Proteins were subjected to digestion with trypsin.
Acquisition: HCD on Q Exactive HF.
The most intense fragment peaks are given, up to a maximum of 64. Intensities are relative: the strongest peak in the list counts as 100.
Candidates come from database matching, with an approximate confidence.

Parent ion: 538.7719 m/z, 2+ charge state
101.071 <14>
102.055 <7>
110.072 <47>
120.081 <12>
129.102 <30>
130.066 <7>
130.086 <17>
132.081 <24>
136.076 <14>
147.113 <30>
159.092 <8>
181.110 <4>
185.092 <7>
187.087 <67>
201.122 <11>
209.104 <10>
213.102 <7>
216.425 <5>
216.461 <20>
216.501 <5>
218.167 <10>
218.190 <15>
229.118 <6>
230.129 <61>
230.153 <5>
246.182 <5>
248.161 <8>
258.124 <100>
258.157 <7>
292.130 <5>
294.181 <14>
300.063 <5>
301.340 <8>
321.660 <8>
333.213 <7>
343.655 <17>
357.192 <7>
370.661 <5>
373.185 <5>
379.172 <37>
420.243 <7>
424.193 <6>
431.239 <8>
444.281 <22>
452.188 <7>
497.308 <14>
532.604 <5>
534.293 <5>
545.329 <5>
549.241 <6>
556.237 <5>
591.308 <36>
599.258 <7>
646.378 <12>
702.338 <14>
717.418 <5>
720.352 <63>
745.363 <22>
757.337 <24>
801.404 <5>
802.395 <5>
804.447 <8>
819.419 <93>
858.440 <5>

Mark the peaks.
y(1)+ +K = 147.113, y(2)+ +V = 246.182, y(3)+ +S = 333.213, y(4)+ +S = 420.243, y(5)+ +N = 534.293, y(6)+ +G = 591.308, y(7)+ +E = 720.352, y(8)+ +V = 819.419, b(2)+ +AW = 258.124, b(3)+ +V = 357.192, y(1)-H2O+ = 129.102, y(1)-NH3+ = 130.086, y(7)-H2O+ = 702.338, y(8)-H2O+ = 801.404, y(8)-NH3+ = 802.395, a(2)+ = 230.129, internal VE-CO = 201.122, internal VE = 229.118, imm E = 102.055, imm W = 159.092

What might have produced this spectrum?
AWVEGNSSVK
Assignment confidence: very strong